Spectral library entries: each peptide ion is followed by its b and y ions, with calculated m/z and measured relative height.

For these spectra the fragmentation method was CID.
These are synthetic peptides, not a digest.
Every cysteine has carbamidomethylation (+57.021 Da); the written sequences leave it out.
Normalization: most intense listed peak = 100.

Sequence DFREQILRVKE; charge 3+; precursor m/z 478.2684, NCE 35
- {148.060, 7} y(1)
- {338.656, 2} b(5)++
- {443.279, 7} y(7)++
- {529.791, 12} b(8)++
- {531.325, 10} y(4)
- {548.246, 5} b(4)
- {579.325, 10} b(9)++
- {585.851, 29} y(9)++
- {643.372, 100} b(10)++
- {644.409, 41} y(5)
- {676.305, 15} b(5)
- {757.493, 5} y(6)
- {789.389, 5} b(6)

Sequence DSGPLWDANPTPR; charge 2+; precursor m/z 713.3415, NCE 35
- {272.172, 16} y(2)
- {357.140, 8} b(4)
- {373.219, 3} y(3)
- {470.225, 99} b(5)
- {535.275, 2} y(9)++
- {584.315, 60} y(5)
- {612.312, 67} y(11)++
- {655.352, 27} y(6)
- {656.304, 61} b(6)
- {770.379, 100} y(7)
- {771.331, 25} b(7)
- {842.368, 19} b(8)
- {956.411, 93} b(9)
- {1053.464, 3} b(10)
- {1069.542, 4} y(9)
- {1154.511, 15} b(11)
- {1166.595, 3} y(10)
- {1251.564, 1} b(12)

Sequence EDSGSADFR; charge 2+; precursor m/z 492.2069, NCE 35
- {175.119, 21} y(1)
- {245.077, 8} b(2)
- {322.187, 87} y(2)
- {326.656, 3} y(6)++
- {332.109, 5} b(3)
- {370.172, 34} y(7)++
- {427.686, 45} y(8)++
- {437.214, 92} y(3)
- {476.162, 13} b(5)
- {508.251, 100} y(4)
- {595.283, 34} y(5)
- {652.305, 24} y(6)
- {662.226, 18} b(7)
- {739.337, 24} y(7)
- {809.295, 5} b(8)
- {854.364, 5} y(8)

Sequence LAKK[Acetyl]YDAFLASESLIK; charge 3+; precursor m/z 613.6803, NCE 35
- {242.168, 4} b(4)++
- {260.197, 3} y(2)
- {295.181, 1} y(5)++
- {313.223, 2} b(3)
- {373.281, 4} y(3)
- {374.216, 2} y(7)++
- {381.213, 2} b(6)++
- {416.732, 2} b(7)++
- {430.758, 11} y(8)++
- {460.313, 8} y(4)
- {483.329, 17} b(4)
- {490.266, 31} b(8)++
- {504.292, 9} y(9)++
- {539.811, 1} y(10)++
- {546.808, 75} b(9)++
- {582.327, 31} b(10)++
- {589.356, 14} y(5)
- {597.324, 3} y(11)++
- {625.843, 4} b(11)++
- {646.392, 3} b(5)
- {676.388, 67} y(6)
- {678.856, 2} y(12)++
- {690.364, 5} b(12)++
- {733.880, 7} b(13)++
- {747.425, 100} y(7)
- {761.419, 7} b(6)
- {763.909, 7} y(13)++
- {790.422, 17} b(14)++
- {827.956, 4} y(14)++
- {832.456, 10} b(7)
- {846.964, 22} b(15)++
- {860.509, 26} y(8)
- {863.475, 3} y(15)++
- {979.525, 18} b(8)
- {1007.577, 3} y(9)
- {1092.609, 2} b(9)

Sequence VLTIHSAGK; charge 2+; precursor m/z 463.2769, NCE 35
- {204.134, 2} y(2)
- {213.160, 19} b(2)
- {250.135, 2} y(5)++
- {275.171, 2} y(3)
- {314.207, 8} b(3)
- {357.201, 40} y(7)++
- {362.203, 12} y(4)
- {413.743, 26} y(8)++
- {499.262, 24} y(5)
- {564.350, 6} b(5)
- {612.346, 18} y(6)
- {651.382, 1} b(6)
- {713.394, 100} y(7)
- {722.420, 2} b(7)
- {779.441, 2} b(8)
- {826.478, 4} y(8)

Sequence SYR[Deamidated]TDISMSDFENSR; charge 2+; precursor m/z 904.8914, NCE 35
- {262.151, 3} y(2)
- {376.194, 13} y(3)
- {408.188, 11} b(3)
- {427.686, 3} y(7)++
- {505.237, 12} y(4)
- {624.262, 14} b(5)
- {652.305, 8} y(5)
- {652.777, 1} b(11)++
- {717.298, 3} b(12)++
- {737.346, 26} b(6)
- {767.332, 45} y(6)
- {779.844, 4} y(13)++
- {817.836, 16} b(14)++
- {824.378, 26} b(7)
- {854.364, 32} y(7)
- {861.375, 29} y(14)++
- {955.419, 5} b(8)
- {985.404, 44} y(8)
- {1042.451, 6} b(9)
- {1072.436, 100} y(9)
- {1157.478, 7} b(10)
- {1185.521, 34} y(10)
- {1300.547, 22} y(11)
- {1401.595, 45} y(12)
- {1433.589, 9} b(12)
- {1634.664, 2} b(14)

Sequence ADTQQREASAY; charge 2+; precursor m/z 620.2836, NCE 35
- {182.081, 11} y(1)
- {253.118, 21} y(2)
- {340.150, 14} y(3)
- {411.187, 4} y(4)
- {415.194, 4} b(7)++
- {416.178, 4} b(4)
- {450.712, 5} b(8)++
- {476.728, 14} y(8)++
- {494.228, 23} b(9)++
- {527.252, 14} y(9)++
- {529.747, 100} b(10)++
- {540.230, 12} y(5)
- {544.236, 7} b(5)
- {584.765, 7} y(10)++
- {696.331, 9} y(6)
- {700.337, 7} b(6)
- {824.390, 18} y(7)
- {829.380, 11} b(7)
- {900.417, 41} b(8)
- {987.449, 25} b(9)
- {1058.486, 18} b(10)

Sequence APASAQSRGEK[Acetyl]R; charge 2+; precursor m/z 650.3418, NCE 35
- {240.134, 3} b(3)
- {327.166, 5} b(4)
- {345.224, 83} y(2)
- {398.203, 2} b(5)
- {474.267, 1} y(3)
- {487.262, 4} y(8)++
- {526.262, 3} b(6)
- {531.289, 22} y(4)
- {563.286, 4} b(11)++
- {566.297, 9} y(10)++
- {613.294, 2} b(7)
- {614.823, 11} y(11)++
- {769.395, 9} b(8)
- {774.422, 2} y(6)
- {826.417, 2} b(9)
- {955.459, 100} b(10)
- {973.517, 2} y(8)
- {1125.565, 22} b(11)

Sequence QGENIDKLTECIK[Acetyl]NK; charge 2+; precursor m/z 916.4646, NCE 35
- {429.173, 1} b(4)
- {431.261, 14} y(3)
- {524.279, 3} y(8)++
- {542.257, 1} b(5)
- {544.345, 3} y(4)
- {564.780, 2} b(10)++
- {588.326, 8} y(9)++
- {645.840, 3} y(10)++
- {657.284, 8} b(6)
- {702.382, 2} y(11)++
- {704.376, 28} y(5)
- {759.403, 23} y(12)++
- {785.379, 3} b(7)
- {786.390, 2} b(13)++
- {823.925, 8} y(13)++
- {833.419, 15} y(6)
- {843.412, 9} b(14)++
- {852.435, 14} y(14)++
- {898.463, 100} b(8)
- {934.466, 30} y(7)
- {999.511, 5} b(9)
- {1047.550, 25} y(8)
- {1128.553, 6} b(10)
- {1175.645, 31} y(9)
- {1288.584, 2} b(11)
- {1290.672, 21} y(10)
- {1401.668, 9} b(12)
- {1403.756, 3} y(11)
- {1517.799, 2} y(12)
- {1571.773, 6} b(13)
- {1703.863, 1} y(14)

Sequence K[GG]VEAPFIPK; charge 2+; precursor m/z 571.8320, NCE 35
- {244.166, 55} y(2)
- {342.214, 29} b(2)
- {357.250, 5} y(3)
- {471.256, 22} b(3)
- {498.779, 1} b(8)++
- {504.318, 1} y(4)
- {542.293, 18} b(4)
- {601.371, 27} y(5)
- {672.408, 31} y(6)
- {786.414, 5} b(6)
- {801.451, 98} y(7)
- {899.499, 100} b(7)
- {900.519, 39} y(8)
- {996.551, 2} b(8)

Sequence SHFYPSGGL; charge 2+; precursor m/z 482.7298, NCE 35
- {189.123, 11} y(2)
- {225.098, 3} b(2)
- {246.145, 12} y(3)
- {333.177, 5} y(4)
- {372.167, 14} b(3)
- {417.182, 30} b(8)++
- {430.230, 100} y(5)
- {439.214, 1} y(8)++
- {535.230, 92} b(4)
- {593.293, 11} y(6)
- {632.283, 6} b(5)
- {719.315, 27} b(6)
- {740.361, 2} y(7)
- {776.336, 24} b(7)
- {833.358, 52} b(8)

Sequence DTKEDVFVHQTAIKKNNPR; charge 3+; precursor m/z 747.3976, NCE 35
- {474.219, 9} b(4)
- {500.258, 9} y(4)
- {585.341, 9} y(10)++
- {589.246, 6} b(5)
- {600.288, 6} b(10)++
- {628.353, 22} y(5)
- {653.871, 9} y(11)++
- {686.331, 6} b(12)++
- {688.315, 9} b(6)
- {703.405, 19} y(12)++
- {756.448, 9} y(6)
- {776.939, 56} y(13)++
- {826.473, 41} y(14)++
- {869.532, 9} y(7)
- {870.968, 9} b(15)++
- {940.569, 28} y(8)
- {948.508, 100} y(16)++
- {1041.616, 6} y(9)

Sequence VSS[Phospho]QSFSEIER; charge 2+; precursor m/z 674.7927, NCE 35
- {304.162, 24} y(2)
- {317.164, 2} y(5)++
- {354.106, 2} b(3)
- {417.246, 31} y(3)
- {434.214, 3} y(7)++
- {482.165, 12} b(4)
- {498.243, 5} y(8)++
- {546.288, 34} y(4)
- {569.197, 28} b(5)
- {581.742, 100} y(9)++
- {633.320, 91} y(5)
- {716.265, 12} b(6)
- {780.389, 35} y(6)
- {803.297, 2} b(7)
- {867.421, 50} y(7)
- {932.340, 7} b(8)
- {995.479, 6} y(8)
- {1045.424, 2} b(9)
- {1174.466, 7} b(10)
- {1249.510, 3} y(10)